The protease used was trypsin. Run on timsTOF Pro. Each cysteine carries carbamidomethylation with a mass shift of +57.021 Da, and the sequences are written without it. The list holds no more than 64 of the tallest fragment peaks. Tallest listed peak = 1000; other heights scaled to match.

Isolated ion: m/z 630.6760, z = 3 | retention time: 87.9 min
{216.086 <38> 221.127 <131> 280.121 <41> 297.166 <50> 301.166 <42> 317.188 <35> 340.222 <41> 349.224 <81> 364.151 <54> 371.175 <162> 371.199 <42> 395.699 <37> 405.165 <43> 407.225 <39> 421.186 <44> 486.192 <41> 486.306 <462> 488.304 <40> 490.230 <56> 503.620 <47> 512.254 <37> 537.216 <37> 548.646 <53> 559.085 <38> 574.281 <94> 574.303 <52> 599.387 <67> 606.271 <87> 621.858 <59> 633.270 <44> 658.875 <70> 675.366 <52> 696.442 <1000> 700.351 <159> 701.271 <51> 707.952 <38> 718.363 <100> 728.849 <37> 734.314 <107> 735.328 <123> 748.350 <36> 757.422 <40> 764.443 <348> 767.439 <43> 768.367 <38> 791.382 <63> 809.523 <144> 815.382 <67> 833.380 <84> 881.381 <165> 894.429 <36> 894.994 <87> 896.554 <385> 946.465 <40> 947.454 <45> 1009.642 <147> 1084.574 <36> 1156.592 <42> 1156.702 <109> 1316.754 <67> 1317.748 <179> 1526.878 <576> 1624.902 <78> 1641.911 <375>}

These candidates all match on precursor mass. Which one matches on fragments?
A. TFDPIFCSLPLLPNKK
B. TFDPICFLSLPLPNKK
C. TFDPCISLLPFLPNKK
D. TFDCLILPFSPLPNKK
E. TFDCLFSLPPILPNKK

B

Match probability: 99%
Annotation: 221.127 is a2 | 364.151 is b3 | 371.175 is internal PIC | 486.306 is y4 | 574.281 is b5 | 599.387 is y5 | 658.875 is y11++ | 696.442 is y6 | 718.363 is internal PICFLS | 734.314 is b6 | 809.523 is y7 | 881.381 is b7 | 894.994 is y15++ | 896.554 is y8 | 1009.642 is y9 | 1156.702 is y10 | 1316.754 is y11 | 1526.878 is y13 | 1624.902 is y14-NH3 | 1641.911 is y14